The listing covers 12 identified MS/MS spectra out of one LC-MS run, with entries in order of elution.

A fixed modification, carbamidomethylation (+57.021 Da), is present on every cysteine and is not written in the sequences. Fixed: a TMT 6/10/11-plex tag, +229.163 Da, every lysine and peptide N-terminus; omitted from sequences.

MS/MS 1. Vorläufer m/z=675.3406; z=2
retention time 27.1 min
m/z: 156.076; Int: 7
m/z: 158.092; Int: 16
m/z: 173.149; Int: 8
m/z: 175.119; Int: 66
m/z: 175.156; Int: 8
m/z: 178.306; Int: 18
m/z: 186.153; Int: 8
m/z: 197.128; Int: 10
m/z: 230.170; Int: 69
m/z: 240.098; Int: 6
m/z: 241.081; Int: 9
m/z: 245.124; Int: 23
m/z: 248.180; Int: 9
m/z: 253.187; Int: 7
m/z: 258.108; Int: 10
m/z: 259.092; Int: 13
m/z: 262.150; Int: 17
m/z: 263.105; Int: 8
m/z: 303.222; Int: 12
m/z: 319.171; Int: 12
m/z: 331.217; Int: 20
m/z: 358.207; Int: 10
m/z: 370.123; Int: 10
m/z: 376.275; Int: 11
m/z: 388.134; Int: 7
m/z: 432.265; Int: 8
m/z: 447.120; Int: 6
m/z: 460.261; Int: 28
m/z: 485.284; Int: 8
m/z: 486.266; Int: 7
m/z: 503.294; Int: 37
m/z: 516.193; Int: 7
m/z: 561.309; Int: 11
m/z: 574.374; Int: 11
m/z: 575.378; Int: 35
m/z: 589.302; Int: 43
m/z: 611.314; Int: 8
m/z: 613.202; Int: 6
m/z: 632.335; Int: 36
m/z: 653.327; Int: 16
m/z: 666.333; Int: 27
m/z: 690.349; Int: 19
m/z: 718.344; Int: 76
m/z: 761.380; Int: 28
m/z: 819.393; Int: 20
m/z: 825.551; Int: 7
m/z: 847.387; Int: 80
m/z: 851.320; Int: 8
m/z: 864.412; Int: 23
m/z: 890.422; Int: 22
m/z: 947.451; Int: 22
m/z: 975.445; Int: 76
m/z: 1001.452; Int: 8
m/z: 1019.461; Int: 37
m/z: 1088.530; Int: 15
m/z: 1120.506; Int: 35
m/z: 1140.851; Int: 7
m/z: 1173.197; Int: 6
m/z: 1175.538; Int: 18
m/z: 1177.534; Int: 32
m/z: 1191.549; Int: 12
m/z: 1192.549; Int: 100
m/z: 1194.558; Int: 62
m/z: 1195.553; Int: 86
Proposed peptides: {"TEEEEQLSR": "secure"}
Assigned peaks:
ion	m/z
y1	175.119
y2	262.150
y4	503.294
y5	632.335
y6	761.380
y7	890.422
y8	1019.461
b1	331.217
b2	460.261
b3	589.302
b4	718.344
b5	847.387
b6	975.445
b7	1088.530
y1-NH3	158.092
y2-NH3	245.124
y3-NH3	358.207
y4-H2O	485.284
y4-NH3	486.266
y8-H2O	1001.452
a1	303.222
a2	432.265
a3	561.309
a4	690.349
a5	819.393
a6	947.451
p-H2O(2+)	666.333
EQ-H2O internal	240.098
EE-H2O internal	241.081
EQ internal	258.108
EE internal	259.092
EEE-H2O internal	370.123
EEE internal	388.134
EEEQ internal	516.193
whole tag	230.170

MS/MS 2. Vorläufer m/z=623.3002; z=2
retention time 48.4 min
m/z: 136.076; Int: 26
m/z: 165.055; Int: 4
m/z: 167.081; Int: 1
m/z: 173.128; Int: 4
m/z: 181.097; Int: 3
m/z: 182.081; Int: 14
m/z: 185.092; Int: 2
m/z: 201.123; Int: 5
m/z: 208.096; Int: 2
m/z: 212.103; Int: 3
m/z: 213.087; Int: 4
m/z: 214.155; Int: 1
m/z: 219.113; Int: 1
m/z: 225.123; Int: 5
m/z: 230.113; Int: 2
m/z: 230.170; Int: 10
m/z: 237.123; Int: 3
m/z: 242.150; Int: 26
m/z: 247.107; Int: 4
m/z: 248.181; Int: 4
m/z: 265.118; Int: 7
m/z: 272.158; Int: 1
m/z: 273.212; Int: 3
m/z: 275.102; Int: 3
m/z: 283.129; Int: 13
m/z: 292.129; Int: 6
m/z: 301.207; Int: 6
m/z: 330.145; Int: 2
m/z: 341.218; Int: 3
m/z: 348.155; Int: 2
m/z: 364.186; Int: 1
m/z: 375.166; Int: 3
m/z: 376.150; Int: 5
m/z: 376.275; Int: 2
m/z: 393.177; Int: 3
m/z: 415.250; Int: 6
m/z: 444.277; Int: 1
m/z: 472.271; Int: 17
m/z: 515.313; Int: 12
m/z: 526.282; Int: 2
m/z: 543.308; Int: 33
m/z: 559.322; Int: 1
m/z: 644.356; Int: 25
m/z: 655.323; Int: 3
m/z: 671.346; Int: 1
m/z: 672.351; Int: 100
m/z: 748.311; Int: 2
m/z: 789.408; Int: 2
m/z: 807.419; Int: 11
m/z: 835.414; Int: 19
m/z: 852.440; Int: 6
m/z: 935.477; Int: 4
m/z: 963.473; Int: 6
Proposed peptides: {"ANGAEYQTY": "secure"}
Assigned peaks:
ion	m/z
y1	182.081
y2	283.129
b1	301.207
b2	415.250
b3	472.271
b4	543.308
b5	672.351
b6	835.414
b7	963.473
y2-H2O	265.118
y3-H2O	393.177
b4-NH3	526.282
b5-NH3	655.323
a1	273.212
a3	444.277
a4	515.313
a5	644.356
a6	807.419
a7	935.477
QT-H2O internal	212.103
QT internal	230.113
YQ internal	292.129
Y immonium	136.076
whole tag	230.170

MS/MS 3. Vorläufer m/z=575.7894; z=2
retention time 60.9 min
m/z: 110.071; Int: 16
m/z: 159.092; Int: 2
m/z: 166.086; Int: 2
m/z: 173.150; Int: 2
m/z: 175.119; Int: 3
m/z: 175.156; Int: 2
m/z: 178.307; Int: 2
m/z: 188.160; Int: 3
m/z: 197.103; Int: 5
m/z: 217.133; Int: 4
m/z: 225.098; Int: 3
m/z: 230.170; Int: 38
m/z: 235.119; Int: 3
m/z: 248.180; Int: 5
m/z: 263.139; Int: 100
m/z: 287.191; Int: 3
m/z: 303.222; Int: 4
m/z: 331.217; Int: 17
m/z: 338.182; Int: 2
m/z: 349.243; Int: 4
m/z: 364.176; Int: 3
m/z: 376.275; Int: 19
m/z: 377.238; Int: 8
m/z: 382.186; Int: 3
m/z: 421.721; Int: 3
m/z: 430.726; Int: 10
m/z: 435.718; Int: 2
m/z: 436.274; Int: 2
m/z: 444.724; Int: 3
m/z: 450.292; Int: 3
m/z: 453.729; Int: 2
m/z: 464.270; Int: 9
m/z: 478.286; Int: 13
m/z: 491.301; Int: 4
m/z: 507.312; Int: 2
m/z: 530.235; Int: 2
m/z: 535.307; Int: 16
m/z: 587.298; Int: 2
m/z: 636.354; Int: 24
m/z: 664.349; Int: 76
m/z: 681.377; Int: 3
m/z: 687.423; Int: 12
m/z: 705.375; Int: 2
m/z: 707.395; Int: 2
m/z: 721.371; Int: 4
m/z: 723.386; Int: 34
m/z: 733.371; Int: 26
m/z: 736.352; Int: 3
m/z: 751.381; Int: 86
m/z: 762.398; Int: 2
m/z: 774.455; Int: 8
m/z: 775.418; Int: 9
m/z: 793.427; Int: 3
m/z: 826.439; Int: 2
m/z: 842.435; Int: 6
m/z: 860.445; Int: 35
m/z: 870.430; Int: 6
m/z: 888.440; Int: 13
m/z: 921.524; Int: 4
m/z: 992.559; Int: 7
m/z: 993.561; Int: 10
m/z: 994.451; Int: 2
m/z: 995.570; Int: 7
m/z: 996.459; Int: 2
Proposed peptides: {"TFGESHPF": "secure"}
Assigned peaks:
ion	m/z
y1	166.086
y2	263.139
b1	331.217
b2	478.286
b3	535.307
b4	664.349
b5	751.381
b6	888.440
b6(2+)	444.724
y3-H2O	382.186
b5-H2O	733.371
b6-H2O	870.430
b6-H2O(2+)	435.718
a1	303.222
a2	450.292
a3	507.312
a4	636.354
a5	723.386
a6	860.445
SH-CO internal	197.103
SH internal	225.098
HP internal	235.119
H immonium	110.071
whole tag	230.170

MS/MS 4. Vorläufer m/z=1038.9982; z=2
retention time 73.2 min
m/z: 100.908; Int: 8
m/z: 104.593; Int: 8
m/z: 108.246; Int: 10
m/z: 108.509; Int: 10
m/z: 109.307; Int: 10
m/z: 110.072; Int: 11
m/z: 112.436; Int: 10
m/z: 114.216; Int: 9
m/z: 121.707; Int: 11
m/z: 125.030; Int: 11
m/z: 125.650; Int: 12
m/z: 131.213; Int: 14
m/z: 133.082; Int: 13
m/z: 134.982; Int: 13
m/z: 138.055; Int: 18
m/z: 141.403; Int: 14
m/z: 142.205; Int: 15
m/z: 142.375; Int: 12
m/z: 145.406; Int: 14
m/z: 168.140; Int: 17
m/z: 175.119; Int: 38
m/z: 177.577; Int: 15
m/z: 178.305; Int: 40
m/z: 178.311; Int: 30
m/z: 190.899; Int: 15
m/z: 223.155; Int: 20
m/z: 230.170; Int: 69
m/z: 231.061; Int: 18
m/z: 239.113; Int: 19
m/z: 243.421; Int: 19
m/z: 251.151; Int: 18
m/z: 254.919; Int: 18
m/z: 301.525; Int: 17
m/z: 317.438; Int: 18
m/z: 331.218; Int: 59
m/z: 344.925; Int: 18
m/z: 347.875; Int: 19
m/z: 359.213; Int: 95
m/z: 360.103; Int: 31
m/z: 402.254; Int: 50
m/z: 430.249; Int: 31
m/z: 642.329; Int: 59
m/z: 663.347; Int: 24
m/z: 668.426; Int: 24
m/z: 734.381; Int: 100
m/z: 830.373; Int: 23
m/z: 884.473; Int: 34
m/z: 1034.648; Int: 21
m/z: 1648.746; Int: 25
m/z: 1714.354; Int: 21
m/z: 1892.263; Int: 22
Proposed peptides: {"EAPDLQEESDAPLYDR": "probable"}
Assigned peaks:
ion	m/z
y1	175.119
y5	663.347
y6	734.381
b1	359.213
b2	430.249
b4	642.329
a1	331.218
a2	402.254
whole tag	230.170

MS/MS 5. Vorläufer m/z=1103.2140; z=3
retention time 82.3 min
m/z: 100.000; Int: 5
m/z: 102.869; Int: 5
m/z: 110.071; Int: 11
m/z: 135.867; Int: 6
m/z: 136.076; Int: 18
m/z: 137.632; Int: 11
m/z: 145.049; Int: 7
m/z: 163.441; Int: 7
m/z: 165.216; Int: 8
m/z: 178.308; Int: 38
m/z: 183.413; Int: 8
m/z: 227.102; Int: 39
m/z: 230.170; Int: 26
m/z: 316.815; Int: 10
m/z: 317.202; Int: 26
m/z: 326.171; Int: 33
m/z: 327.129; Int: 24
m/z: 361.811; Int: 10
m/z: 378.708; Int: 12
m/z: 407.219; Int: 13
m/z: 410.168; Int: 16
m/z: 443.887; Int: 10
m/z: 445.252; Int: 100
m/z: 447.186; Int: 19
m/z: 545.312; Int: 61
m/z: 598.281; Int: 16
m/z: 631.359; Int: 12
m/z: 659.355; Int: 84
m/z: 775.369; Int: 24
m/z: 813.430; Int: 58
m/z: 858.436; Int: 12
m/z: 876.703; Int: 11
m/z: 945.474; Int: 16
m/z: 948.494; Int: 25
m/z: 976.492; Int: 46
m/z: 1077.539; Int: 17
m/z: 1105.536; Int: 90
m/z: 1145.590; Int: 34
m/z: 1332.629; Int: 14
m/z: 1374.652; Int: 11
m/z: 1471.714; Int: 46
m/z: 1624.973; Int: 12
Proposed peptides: {"SIDNPGYEPEVVAVHPGGDTVAVGGTDGNVR": "probable"}
Assigned peaks:
ion	m/z
y4	445.252
y8	775.369
y10	945.474
y12	1145.590
y15	1374.652
y16	1471.714
b1	317.202
b3	545.312
b4	659.355
b6	813.430
b7	976.492
b8	1105.536
a4	631.359
a7	948.494
a8	1077.539
EP internal	227.102
PEV internal	326.171
DNP internal	327.129
PGYE internal	447.186
H immonium	110.071
Y immonium	136.076
whole tag	230.170

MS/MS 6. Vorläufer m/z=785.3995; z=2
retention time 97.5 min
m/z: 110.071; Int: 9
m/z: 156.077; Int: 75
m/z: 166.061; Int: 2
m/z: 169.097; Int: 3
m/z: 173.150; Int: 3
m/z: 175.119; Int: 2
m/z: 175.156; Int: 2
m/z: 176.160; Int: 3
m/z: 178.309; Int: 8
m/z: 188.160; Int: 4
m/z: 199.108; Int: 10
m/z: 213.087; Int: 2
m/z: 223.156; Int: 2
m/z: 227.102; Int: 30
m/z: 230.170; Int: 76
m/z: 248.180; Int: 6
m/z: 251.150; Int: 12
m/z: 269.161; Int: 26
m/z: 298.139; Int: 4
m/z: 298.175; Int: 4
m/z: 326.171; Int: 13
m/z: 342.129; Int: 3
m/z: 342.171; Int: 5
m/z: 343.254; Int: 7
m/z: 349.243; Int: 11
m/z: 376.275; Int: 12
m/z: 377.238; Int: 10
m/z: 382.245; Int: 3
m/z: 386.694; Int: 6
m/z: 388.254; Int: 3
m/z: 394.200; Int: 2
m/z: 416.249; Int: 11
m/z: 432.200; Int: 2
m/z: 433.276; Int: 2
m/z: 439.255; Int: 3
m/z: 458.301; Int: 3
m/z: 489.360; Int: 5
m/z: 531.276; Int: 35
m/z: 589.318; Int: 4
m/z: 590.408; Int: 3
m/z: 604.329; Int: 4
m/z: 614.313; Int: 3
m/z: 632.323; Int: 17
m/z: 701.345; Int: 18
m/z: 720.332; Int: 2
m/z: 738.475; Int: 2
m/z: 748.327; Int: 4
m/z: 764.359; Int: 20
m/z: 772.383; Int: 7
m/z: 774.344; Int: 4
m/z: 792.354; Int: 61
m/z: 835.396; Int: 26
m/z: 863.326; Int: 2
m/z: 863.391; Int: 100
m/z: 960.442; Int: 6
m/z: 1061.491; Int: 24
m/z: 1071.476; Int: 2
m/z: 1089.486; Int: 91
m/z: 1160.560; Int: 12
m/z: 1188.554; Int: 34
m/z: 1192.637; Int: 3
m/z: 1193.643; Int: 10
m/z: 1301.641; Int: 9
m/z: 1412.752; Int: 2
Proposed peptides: {"WDTCAPEVILH": "secure"}
Assigned peaks:
ion	m/z
y1	156.077
y2	269.161
y3	382.245
b1	416.249
b2	531.276
b3	632.323
b4	792.354
b5	863.391
b6	960.442
b7	1089.486
b8	1188.554
b9	1301.641
y2-H2O	251.150
b3-H2O	614.313
b4-H2O	774.344
b7-H2O	1071.476
a1	388.254
a3	604.329
a4	764.359
a5	835.396
a7	1061.491
a8	1160.560
AP internal	169.097
PE-CO internal	199.108
PE internal	227.102
APE internal	298.139
PEV internal	326.171
PEVI internal	439.255
H immonium	110.071
whole tag	230.170

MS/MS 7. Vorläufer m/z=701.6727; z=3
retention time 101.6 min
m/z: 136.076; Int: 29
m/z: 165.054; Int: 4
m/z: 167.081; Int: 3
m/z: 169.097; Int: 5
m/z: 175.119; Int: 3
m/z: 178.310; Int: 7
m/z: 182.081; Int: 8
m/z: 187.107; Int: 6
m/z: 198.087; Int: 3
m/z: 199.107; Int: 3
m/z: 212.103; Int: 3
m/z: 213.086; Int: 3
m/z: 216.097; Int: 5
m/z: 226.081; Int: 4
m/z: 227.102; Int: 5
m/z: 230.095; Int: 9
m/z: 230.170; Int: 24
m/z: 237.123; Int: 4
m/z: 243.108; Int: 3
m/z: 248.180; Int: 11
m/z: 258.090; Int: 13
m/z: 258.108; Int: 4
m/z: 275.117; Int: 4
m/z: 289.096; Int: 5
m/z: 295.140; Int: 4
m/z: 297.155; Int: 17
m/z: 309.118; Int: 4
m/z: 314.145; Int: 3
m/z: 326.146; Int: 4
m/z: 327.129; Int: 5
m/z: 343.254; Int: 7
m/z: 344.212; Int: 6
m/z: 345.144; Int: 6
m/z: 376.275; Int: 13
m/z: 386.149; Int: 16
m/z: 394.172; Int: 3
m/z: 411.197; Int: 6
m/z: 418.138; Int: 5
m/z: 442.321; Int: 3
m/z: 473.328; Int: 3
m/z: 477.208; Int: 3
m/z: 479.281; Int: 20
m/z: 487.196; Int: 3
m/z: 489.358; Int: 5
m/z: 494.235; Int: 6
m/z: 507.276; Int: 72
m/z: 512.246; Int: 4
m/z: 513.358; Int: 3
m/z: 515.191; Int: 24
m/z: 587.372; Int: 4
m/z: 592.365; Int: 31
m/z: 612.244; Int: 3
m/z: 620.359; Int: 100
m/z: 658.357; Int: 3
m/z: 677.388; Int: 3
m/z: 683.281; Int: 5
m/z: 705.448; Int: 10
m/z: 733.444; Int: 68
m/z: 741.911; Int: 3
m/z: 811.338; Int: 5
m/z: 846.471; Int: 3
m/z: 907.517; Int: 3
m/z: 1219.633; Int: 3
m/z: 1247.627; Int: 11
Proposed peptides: {"GGYILPCQEPAQNTYY": "probable"}
Assigned peaks:
ion	m/z
y1	182.081
y2	345.144
b2	344.212
b3	507.276
b4	620.359
b5	733.444
b9	1247.627
a3	479.281
a4	592.365
a5	705.448
a9	1219.633
PA internal	169.097
NT-H2O internal	198.087
EP-CO internal	199.107
NT internal	216.097
EP internal	227.102
PC-CO internal	230.095
QN internal	243.108
PC internal	258.090
QE internal	258.108
CQ internal	289.096
PAQ internal	297.155
AQN internal	314.145
PCQ internal	386.149
PAQN internal	411.197
CQE internal	418.138
PAQNT internal	512.246
PCQE internal	515.191
PCQEP internal	612.244
PCQEPA internal	683.281
Y immonium	136.076
whole tag	230.170

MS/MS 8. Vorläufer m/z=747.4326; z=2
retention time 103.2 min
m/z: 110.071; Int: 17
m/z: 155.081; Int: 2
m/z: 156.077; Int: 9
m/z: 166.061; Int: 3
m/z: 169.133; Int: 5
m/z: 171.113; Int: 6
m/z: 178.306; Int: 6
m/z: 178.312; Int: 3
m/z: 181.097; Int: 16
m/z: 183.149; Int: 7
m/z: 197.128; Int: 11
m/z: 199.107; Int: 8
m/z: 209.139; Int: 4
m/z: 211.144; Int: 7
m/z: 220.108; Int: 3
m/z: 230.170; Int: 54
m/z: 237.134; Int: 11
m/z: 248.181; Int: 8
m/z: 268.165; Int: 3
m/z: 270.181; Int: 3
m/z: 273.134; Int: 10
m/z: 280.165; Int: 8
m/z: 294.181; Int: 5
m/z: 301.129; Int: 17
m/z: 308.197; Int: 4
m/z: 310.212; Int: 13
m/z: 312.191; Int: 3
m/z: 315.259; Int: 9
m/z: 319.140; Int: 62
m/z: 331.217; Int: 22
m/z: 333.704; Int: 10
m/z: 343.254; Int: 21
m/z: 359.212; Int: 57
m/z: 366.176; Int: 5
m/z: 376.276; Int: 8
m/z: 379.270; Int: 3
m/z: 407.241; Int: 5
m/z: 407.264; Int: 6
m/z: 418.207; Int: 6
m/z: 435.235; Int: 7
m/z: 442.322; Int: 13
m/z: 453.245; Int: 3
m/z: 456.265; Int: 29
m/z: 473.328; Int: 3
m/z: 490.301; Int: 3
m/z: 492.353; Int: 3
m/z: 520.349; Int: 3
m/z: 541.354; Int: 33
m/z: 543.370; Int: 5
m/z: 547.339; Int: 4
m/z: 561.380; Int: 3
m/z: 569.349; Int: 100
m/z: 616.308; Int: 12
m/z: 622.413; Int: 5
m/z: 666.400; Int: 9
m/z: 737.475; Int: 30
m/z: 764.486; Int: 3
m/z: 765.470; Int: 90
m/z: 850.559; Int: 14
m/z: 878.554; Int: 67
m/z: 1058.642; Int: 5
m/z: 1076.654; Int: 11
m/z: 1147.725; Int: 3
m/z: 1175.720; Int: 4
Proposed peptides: {"EPIPVLPTVHY": "secure"}
Assigned peaks:
ion	m/z
y2	319.140
y3	418.207
y5	616.308
b1	359.212
b2	456.265
b3	569.349
b4	666.400
b5	765.470
b6	878.554
b8	1076.654
b9	1175.720
y2-H2O	301.129
b8-H2O	1058.642
a1	331.217
a3	541.354
a5	737.475
a6	850.559
a9	1147.725
PV-CO internal	169.133
PT-CO internal	171.113
PT-H2O internal	181.097
PI-CO internal	183.149
PV internal	197.128
PT internal	199.107
VH-CO internal	209.139
PI internal	211.144
VH internal	237.134
LPT-H2O internal	294.181
PIP internal	308.197
IPV internal	310.212
LPT internal	312.191
PIPV internal	407.264
PTVH internal	435.235
PIPVL internal	520.349
H immonium	110.071
whole tag	230.170

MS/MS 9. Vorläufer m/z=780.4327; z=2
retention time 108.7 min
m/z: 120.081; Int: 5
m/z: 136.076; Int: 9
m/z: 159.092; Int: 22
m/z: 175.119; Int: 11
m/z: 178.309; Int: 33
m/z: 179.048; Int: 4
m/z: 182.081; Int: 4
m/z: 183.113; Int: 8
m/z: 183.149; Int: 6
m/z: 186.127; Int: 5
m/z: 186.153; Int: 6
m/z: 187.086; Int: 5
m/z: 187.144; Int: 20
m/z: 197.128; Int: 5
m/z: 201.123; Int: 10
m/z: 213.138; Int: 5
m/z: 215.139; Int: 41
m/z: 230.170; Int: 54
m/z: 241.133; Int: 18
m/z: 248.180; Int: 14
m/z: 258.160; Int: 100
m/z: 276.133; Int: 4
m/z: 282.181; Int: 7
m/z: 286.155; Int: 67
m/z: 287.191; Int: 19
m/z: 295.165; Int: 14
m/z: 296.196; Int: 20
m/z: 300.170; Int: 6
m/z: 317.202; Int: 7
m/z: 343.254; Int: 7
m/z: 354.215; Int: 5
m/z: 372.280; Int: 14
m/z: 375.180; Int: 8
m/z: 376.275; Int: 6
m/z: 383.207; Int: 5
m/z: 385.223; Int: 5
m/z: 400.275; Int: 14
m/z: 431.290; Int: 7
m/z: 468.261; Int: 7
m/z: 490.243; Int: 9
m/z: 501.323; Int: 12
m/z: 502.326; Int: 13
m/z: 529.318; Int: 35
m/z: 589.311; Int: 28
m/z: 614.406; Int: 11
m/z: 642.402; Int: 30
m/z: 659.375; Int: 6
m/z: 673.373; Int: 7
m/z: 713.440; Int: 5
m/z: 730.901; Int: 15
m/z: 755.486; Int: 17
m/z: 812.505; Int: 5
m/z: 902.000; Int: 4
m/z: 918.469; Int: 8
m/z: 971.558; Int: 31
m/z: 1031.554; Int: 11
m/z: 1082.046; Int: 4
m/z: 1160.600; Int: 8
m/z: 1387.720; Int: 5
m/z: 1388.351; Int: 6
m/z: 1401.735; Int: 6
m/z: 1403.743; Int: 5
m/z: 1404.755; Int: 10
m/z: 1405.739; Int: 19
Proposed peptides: {"GLEILTDMSRPV": "secure"}
Assigned peaks:
ion	m/z
y2	215.139
y5	589.311
y8	918.469
y9	1031.554
y10	1160.600
b1	287.191
b2	400.275
b3	529.318
b4	642.402
b5	755.486
b7	971.558
b10(2+)	673.373
y2-H2O	197.128
y3-NH3	354.215
a2	372.280
a3	501.323
a4	614.406
MSR internal	375.180
whole tag	230.170

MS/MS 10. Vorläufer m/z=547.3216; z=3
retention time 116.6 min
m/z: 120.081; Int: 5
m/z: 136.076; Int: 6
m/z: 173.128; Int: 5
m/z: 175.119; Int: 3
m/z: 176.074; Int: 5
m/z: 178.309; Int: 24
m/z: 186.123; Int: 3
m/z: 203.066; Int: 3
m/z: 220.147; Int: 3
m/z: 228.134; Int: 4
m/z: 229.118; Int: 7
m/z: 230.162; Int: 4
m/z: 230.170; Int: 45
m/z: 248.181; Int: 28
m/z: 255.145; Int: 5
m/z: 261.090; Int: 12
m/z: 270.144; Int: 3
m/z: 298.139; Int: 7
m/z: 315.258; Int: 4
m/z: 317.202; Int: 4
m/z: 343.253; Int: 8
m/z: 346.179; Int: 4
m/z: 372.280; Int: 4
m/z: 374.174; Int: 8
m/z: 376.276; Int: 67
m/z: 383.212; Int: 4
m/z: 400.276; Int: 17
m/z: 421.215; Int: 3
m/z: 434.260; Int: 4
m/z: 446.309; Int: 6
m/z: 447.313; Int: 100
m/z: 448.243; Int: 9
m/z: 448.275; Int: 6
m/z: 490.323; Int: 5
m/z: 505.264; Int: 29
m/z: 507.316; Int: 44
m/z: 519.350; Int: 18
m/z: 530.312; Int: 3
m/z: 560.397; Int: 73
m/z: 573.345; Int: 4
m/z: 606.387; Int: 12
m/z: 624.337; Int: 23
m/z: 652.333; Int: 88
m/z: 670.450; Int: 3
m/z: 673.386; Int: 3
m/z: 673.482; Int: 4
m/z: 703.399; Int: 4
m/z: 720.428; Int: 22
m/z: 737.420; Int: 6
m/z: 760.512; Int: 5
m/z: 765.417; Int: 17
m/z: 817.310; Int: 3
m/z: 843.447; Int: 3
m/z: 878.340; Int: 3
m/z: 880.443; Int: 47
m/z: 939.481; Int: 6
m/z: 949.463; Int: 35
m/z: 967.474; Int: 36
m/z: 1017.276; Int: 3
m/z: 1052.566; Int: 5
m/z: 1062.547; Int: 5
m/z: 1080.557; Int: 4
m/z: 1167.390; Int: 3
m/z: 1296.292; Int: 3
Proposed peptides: {"SMGFIDSIIAK": "secure"}
Assigned peaks:
ion	m/z
y1	376.276
y2	447.313
y3	560.397
y4	673.482
y5	760.512
b1	317.202
b2	448.243
b3	505.264
b4	652.333
b5	765.417
b6	880.443
b7	967.474
b8	1080.557
b7-H2O	949.463
b8-H2O	1062.547
a4	624.337
a5	737.420
a7	939.481
a8	1052.566
DS internal	203.066
ID internal	229.118
F immonium	120.081
whole tag	230.170

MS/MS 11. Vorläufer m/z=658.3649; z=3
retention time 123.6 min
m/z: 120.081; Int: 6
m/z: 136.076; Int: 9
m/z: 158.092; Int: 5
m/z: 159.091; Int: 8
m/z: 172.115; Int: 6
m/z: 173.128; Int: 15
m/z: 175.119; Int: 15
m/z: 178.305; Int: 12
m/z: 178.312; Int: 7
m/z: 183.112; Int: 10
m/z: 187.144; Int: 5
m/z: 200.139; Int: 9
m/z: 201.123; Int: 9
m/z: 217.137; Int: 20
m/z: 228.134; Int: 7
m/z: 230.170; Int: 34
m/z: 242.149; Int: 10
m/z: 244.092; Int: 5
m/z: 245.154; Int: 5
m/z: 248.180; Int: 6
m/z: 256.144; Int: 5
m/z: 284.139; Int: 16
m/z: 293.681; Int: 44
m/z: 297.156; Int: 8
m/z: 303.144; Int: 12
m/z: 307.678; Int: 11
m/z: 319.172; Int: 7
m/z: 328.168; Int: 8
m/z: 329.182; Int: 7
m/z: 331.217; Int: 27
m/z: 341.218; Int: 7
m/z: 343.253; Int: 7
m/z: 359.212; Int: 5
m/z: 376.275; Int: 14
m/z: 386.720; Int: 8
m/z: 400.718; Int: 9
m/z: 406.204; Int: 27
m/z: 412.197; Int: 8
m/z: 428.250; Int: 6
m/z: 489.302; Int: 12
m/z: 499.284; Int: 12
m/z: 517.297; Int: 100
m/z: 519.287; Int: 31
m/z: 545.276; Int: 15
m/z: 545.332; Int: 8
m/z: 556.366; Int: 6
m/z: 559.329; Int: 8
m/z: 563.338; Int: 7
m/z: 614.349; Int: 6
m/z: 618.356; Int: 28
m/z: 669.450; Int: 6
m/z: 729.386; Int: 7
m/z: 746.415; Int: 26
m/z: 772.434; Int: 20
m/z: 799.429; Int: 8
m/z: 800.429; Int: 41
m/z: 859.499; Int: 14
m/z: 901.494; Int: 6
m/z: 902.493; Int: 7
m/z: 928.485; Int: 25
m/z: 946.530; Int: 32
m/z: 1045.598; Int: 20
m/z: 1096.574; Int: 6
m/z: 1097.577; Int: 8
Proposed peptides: {"TWPWQVSLQVLSSGR": "secure"}
Assigned peaks:
ion	m/z
y1	175.119
y3	319.172
y4	406.204
y5	519.287
y6	618.356
y7	746.415
y8	859.499
y9	946.530
y10	1045.598
b1	331.217
b2	517.297
b3	614.349
b4	800.429
b5	928.485
y1-NH3	158.092
y7-NH3	729.386
b2-H2O	499.284
b7-H2O	1096.574
a2	489.302
a4	772.434
SL-CO internal	173.128
SL-H2O internal	183.112
QV-CO internal	200.139
SL internal	201.123
QV internal	228.134
LQ internal	242.149
WP-CO internal	256.144
WP internal	284.139
SLQ internal	329.182
LQV internal	341.218
PWQ internal	412.197
QVSL internal	428.250
W immonium	159.091
whole tag	230.170
b7-H2O iso1	1097.577

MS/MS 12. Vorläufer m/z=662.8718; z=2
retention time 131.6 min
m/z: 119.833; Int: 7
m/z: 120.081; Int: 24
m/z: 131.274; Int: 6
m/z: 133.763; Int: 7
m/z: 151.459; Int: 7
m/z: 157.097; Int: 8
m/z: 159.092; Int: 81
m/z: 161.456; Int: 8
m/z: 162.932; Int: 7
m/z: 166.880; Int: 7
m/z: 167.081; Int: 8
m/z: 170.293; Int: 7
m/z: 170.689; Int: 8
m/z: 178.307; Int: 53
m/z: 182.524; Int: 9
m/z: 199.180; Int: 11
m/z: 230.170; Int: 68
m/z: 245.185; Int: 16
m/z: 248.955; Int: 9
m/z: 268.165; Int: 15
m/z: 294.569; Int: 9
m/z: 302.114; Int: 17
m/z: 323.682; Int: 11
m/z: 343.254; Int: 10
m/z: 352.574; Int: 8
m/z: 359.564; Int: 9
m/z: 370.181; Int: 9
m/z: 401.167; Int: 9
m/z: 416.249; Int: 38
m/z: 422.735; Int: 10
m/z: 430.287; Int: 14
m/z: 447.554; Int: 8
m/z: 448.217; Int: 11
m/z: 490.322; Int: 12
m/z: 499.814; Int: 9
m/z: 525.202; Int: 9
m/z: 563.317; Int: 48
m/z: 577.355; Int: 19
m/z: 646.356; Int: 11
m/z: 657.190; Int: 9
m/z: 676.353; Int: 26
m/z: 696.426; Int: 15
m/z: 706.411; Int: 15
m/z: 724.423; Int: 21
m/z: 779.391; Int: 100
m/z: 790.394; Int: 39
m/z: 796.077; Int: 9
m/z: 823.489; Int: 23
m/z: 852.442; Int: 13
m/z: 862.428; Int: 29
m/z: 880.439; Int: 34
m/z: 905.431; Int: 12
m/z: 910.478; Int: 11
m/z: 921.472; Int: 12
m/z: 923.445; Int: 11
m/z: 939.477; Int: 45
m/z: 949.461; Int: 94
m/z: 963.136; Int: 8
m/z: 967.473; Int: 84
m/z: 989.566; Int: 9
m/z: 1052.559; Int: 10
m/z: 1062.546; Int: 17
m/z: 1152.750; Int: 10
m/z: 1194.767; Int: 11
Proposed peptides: {"WFTDTSIIL": "secure"}
Assigned peaks:
ion	m/z
y2	245.185
b1	416.249
b2	563.317
b4	779.391
b5	880.439
b6	967.473
b3-H2O	646.356
b5-H2O	862.428
b6-H2O	949.461
b7-H2O	1062.546
a5	852.442
a6	939.477
F immonium	120.081
W immonium	159.092
whole tag	230.170

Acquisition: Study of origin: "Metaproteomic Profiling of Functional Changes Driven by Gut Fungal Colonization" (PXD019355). Sample organism: Mus musculus. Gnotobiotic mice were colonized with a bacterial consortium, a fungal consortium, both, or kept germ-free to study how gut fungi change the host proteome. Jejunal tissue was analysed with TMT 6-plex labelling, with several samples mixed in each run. Sample details: material: jejunal tissue. Enzyme used for proteolysis: trypsin. Tandem mass spectra were obtained on Orbitrap Fusion Lumos by means of HCD fragmentation.